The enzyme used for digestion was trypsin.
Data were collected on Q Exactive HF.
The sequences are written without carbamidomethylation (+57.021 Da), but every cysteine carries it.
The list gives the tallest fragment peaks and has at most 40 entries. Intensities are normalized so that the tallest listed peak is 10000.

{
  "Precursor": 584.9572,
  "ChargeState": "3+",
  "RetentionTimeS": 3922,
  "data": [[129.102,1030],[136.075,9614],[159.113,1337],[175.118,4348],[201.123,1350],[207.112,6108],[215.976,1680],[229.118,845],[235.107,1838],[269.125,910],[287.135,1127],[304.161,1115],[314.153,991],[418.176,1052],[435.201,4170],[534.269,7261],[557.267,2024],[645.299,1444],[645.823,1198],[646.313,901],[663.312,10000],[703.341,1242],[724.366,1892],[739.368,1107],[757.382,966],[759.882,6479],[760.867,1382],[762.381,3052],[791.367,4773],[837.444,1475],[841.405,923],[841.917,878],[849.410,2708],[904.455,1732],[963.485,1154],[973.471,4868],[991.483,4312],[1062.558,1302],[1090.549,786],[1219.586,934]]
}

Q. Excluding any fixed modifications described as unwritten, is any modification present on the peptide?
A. None.

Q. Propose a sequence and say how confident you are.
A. AYLDRGDLSVEVMER, probability 99%

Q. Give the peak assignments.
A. y5 (663.312), Y immonium (136.075), y4 (534.269), y13(2+) (759.882), a2 (207.112), b9-H2O (973.471), b7 (791.367), y1 (175.118), b9 (991.483), y3 (435.201), y6 (762.381), y7 (849.410), b2 (235.107), b8 (904.455), y5-H2O (645.299), int. LS (201.123), a10 (1062.558), y12(2+) (703.341), y11(2+) (645.823), a9 (963.485), y2-NH3 (287.135), y2 (304.161), y3-NH3 (418.176), b11 (1219.586), y14(2+) (841.405), int. LD (229.118), b10 (1090.549)

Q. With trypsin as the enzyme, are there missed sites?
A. It contains 1, located after R5.

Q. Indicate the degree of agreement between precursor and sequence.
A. Calculated m/z: 584.9577; error: -0.8 ppm.

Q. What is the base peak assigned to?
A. m/z 663.312 is labelled y5, which refers to the last 5 residues (EVMER), charge 1+.